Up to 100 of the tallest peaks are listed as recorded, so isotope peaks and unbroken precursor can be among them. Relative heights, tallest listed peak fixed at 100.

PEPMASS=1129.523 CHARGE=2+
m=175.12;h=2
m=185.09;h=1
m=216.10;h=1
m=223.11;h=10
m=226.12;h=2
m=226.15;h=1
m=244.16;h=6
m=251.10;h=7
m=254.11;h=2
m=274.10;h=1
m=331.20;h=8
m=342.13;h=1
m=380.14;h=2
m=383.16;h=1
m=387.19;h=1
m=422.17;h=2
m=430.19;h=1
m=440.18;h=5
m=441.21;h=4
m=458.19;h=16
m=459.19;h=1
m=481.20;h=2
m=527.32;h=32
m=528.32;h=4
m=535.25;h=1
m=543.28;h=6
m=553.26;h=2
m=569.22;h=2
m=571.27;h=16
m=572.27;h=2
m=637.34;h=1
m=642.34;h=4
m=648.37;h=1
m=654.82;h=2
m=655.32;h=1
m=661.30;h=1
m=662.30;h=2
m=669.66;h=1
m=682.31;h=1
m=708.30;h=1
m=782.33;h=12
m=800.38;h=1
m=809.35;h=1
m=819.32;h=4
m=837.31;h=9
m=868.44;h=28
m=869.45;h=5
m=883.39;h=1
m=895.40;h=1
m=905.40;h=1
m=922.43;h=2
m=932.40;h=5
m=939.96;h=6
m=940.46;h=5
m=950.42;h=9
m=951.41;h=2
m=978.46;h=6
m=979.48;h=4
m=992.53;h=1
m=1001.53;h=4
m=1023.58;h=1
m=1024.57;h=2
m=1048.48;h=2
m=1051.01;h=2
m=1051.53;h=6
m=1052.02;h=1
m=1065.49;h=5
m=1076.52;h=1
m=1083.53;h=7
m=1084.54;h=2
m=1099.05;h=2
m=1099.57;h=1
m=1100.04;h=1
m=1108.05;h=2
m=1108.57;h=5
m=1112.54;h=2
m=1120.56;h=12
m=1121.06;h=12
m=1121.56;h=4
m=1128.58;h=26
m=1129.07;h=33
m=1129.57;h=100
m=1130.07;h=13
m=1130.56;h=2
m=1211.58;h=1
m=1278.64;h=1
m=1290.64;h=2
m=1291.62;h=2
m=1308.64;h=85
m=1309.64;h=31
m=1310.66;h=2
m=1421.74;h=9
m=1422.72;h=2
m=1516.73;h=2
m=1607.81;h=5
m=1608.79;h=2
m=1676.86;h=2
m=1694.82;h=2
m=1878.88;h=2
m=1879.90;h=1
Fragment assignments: 244.16 y2 +PK, 331.20 y3 +S, 527.32 y5 +PV, 642.34 y6 +D, 868.44 y8 +PE, 1083.53 y10 +SQ, 1211.58 y11 +Q, 1308.64 y12 +P, 654.82 y12++, 1421.74 y13 +I, 1607.81 y15 +GE, 1694.82 y16 +S, 1878.88 y18 +PS, 939.96 y18++, 251.10 b2 +SY, 380.14 b3 +E, 837.31 b8, 950.42 b9 +I, 226.15 y2-H2O, 979.48 y9-NH3, 1290.64 y12-H2O, 1291.62 y12-NH3, 819.32 b8-H2O, 932.40 b9-H2O, 223.11 a2, 185.09 PS internal, 216.10 QS internal, 226.12 PQ internal, 274.10 SGE internal, 342.13 PED internal, 387.19 SGEI internal, 441.21 PQSQ internal, 458.19 PSSGE internal, 571.27 PSSGEI internal, 459.19 PSSGE internal M+1, 528.32 y5 M+1, 572.27 PSSGEI internal M+1, 869.45 y8 M+1, 940.46 y18++ M+1, 951.41 b9 M+1, 1309.64 y12 M+1, 1879.90 y18 M+1
Possible identities:
- SYEPSSGEIPQSQPEDPVSPK: near certain
Modified residues: none
Intensity explained: 52%
Backbone bonds with an ion: 13 of 20
Protein match: 480-kDa ankyrinG (Ank3, W6PPR4)
Residues: 2165-2185
Measured neutral mass: 2257.031 Da
Order not fixed by the main ion series: S1-Y2, P4-S5, G7-E8, S12-Q13, P14-E15, P17-V18, P20-K21

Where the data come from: The sample material stems from Mus musculus. Sample conditions: genotype: wild type. Proteolytic enzyme: trypsin. Mass spectrometer: Q Exactive Plus. Fragmentation method: HCD.